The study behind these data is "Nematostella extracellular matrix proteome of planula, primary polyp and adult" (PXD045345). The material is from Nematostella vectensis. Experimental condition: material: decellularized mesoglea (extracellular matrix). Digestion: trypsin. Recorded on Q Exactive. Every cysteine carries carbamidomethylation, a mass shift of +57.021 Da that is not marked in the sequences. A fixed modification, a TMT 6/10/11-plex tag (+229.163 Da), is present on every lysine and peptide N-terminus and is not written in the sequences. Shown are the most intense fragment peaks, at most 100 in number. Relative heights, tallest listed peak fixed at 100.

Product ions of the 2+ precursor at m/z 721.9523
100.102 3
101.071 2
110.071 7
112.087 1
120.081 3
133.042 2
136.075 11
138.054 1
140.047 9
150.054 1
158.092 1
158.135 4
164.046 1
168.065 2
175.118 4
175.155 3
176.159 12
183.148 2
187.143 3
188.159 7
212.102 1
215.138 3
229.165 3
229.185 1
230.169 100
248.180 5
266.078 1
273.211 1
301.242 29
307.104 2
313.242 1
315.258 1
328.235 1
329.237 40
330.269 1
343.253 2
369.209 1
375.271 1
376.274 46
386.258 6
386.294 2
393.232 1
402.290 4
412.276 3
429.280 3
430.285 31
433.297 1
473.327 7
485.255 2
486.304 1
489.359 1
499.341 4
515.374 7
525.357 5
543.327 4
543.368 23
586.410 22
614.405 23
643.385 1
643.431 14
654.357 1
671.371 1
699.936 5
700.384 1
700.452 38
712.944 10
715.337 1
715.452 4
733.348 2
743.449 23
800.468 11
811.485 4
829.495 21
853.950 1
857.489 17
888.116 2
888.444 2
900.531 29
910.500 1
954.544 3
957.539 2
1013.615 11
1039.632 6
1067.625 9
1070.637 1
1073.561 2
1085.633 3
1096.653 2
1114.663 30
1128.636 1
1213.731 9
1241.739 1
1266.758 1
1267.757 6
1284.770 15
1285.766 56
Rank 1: VTLAEGGPIK (confidence 0.99)
Modified residues: only the fixed ones
Molecular formula: C60[13C]8H117N13[15N]2O18
Theoretical neutral mass: 1441.8910 Da
Mass error: -0.7 ppm
Share of listed intensity explained: 70%
Backbone bonds with an ion: 9 of 9
From protein: Uncharacterized protein (NEMVEDRAFT_v1g244314, A7SCK3)
Measured neutral mass: 1441.890 Da
Order taken from the database: none
Fragment annotation:
| m/z | ion |
|---|---|
| 187.143 | internal TL-CO |
| 212.102 | internal GGP |
| 215.138 | internal TL |
| 230.169 | intact tag |
| 301.242 | a1 |
| 329.237 | b1 |
| 376.274 | y1 |
| 402.290 | a2 |
| 412.276 | b2-H2O |
| 430.285 | b2 |
| 489.359 | y2 |
| 515.374 | a3 |
| 525.357 | b3-H2O |
| 543.368 | b3 |
| 586.410 | y3 |
| 614.405 | b4 |
| 643.431 | y4 |
| 700.452 | y5 |
| 712.944 | precursor-H2O++ |
| 715.452 | a5 |
| 743.449 | b5 |
| 800.468 | b6 |
| 811.485 | y6-H2O |
| 829.495 | y6 |
| 857.489 | b7 |
| 900.531 | y7 |
| 954.544 | b8 |
| 1013.615 | y8 |
| 1039.632 | a9 |
| 1067.625 | b9 |
| 1096.653 | y9-H2O |
| 1114.663 | y9 |